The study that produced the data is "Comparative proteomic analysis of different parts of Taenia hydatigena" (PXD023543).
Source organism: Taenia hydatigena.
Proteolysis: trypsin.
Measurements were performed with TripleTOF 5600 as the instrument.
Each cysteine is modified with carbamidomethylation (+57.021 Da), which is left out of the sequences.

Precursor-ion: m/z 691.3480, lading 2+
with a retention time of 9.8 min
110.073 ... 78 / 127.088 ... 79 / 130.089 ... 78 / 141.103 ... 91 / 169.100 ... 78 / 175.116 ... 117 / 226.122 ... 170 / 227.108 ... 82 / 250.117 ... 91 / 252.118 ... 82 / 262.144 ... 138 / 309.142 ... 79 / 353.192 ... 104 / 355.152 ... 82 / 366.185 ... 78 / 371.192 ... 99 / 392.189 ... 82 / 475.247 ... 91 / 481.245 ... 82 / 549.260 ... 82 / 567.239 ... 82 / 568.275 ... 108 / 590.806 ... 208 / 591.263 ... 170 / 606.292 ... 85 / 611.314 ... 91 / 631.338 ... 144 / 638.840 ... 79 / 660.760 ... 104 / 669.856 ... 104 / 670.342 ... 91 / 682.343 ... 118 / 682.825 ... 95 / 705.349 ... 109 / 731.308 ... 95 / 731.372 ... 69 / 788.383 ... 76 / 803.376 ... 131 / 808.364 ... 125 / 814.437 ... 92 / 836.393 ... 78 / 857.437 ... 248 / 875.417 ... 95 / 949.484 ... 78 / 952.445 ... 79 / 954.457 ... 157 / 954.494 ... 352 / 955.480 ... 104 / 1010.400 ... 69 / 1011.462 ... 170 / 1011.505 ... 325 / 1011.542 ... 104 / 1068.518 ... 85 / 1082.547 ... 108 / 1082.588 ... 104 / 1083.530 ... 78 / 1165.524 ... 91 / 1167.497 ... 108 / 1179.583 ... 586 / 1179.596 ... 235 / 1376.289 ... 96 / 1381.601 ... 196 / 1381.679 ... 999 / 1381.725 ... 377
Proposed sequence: TTPAGPPDGLNVDK (prob. 99%)
Mods: none; Formula: C59H96N16O22; Matched intensity: 21%; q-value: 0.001; Precursor neutral mass: 1380.681 Da; Residues whose order the peaks leave open: P7-L10, N11-V12, D13-K14
Fragment annotation:
y9 954.494
y10 1011.505
y8 857.437
y12 1179.596
y2 262.144
prec-H2O²⁺ 682.343
y11 1082.547
b4 371.192
prec-NH3²⁺ 682.825
y4 475.247
y1-NH3 130.089